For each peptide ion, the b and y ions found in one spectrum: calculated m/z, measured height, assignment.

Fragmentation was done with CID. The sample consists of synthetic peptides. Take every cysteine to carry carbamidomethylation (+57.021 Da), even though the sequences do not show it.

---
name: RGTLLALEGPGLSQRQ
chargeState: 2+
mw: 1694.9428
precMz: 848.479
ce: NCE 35
ions:
  - [303.178, 1, "y2"]
  - [315.178, 2, "b3"]
  - [427.758, 2, "b8(2+)"]
  - [428.262, 4, "b4"]
  - [431.236, 2, "y3"]
  - [504.795, 4, "b10(2+)"]
  - [518.268, 2, "y4"]
  - [541.346, 9, "b5"]
  - [542.791, 1, "y10(2+)"]
  - [578.309, 2, "y11(2+)"]
  - [589.848, 1, "b12(2+)"]
  - [612.383, 13, "b6"]
  - [631.352, 2, "y5"]
  - [633.364, 3, "b13(2+)"]
  - [688.374, 8, "y6"]
  - [697.394, 17, "b14(2+)"]
  - [725.467, 26, "b7"]
  - [741.917, 4, "y14(2+)"]
  - [770.428, 2, "y15(2+)"]
  - [775.444, 100, "b15(2+)"]
  - [785.426, 15, "y7"]
  - [842.448, 26, "y8"]
  - [854.509, 47, "b8"]
  - [911.531, 18, "b9"]
  - [971.490, 7, "y9"]
  - [1008.584, 3, "b10"]
  - [1065.605, 9, "b11"]
  - [1084.575, 10, "y10"]
  - [1155.612, 11, "y11"]
  - [1178.689, 17, "b12"]
  - [1265.721, 6, "b13"]
  - [1268.696, 6, "y12"]
  - [1381.780, 2, "y13"]
  - [1393.780, 8, "b14"]
  - [1482.828, 3, "y14"]
  - [1539.849, 7, "y15"]
  - [1549.881, 4, "b15"]

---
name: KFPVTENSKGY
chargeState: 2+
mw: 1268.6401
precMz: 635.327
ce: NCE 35
ions:
  - [276.171, 19, "b2"]
  - [454.230, 12, "y4"]
  - [472.292, 12, "b4"]
  - [497.746, 25, "y9(2+)"]
  - [544.790, 38, "b10(2+)"]
  - [571.280, 44, "y10(2+)"]
  - [798.363, 19, "y7"]
  - [903.457, 12, "b8"]
  - [994.484, 100, "y9"]
  - [1031.552, 12, "b9"]
  - [1141.552, 19, "y10"]

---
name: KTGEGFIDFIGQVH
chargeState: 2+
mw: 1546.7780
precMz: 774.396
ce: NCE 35
ions:
  - [230.150, 1, "b2"]
  - [255.145, 11, "y2"]
  - [383.204, 2, "y3"]
  - [416.214, 7, "b4"]
  - [440.225, 38, "y4"]
  - [464.748, 1, "y8(2+)"]
  - [473.235, 2, "b5"]
  - [498.245, 1, "b9(2+)"]
  - [553.309, 16, "y5"]
  - [554.787, 4, "b10(2+)"]
  - [583.298, 1, "b11(2+)"]
  - [620.304, 14, "b6"]
  - [631.314, 1, "y11(2+)"]
  - [647.327, 3, "b12(2+)"]
  - [659.825, 1, "y12(2+)"]
  - [696.862, 4, "b13(2+)"]
  - [700.378, 69, "y6"]
  - [710.349, 17, "y13(2+)"]
  - [733.388, 24, "b7"]
  - [815.405, 41, "y7"]
  - [848.415, 67, "b8"]
  - [928.489, 31, "y8"]
  - [995.483, 19, "b9"]
  - [1075.557, 8, "y9"]
  - [1108.567, 47, "b10"]
  - [1132.579, 33, "y10"]
  - [1165.589, 11, "b11"]
  - [1261.621, 3, "y11"]
  - [1293.647, 33, "b12"]
  - [1318.643, 21, "y12"]
  - [1392.716, 100, "b13"]
  - [1419.690, 19, "y13"]

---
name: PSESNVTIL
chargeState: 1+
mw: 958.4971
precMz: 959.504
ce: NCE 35
ions:
  - [314.135, 5, "b3"]
  - [401.167, 3, "b4"]
  - [515.210, 16, "b5"]
  - [614.278, 100, "b6"]
  - [715.326, 27, "b7"]
  - [775.420, 5, "y7"]
  - [828.410, 78, "b8"]

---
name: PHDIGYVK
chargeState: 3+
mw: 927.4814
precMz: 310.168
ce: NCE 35
ions:
  - [147.113, 10, "y1"]
  - [175.577, 6, "b3(2+)"]
  - [205.126, 11, "y3(2+)"]
  - [232.119, 21, "b4(2+)"]
  - [233.637, 20, "y4(2+)"]
  - [235.119, 21, "b2"]
  - [246.181, 36, "y2"]
  - [260.629, 19, "b5(2+)"]
  - [290.179, 8, "y5(2+)"]
  - [342.161, 8, "b6(2+)"]
  - [347.692, 18, "y6(2+)"]
  - [350.146, 68, "b3"]
  - [409.245, 52, "y3"]
  - [416.222, 5, "y7(2+)"]
  - [463.230, 11, "b4"]
  - [466.266, 100, "y4"]
  - [520.251, 12, "b5"]
  - [579.350, 1, "y5"]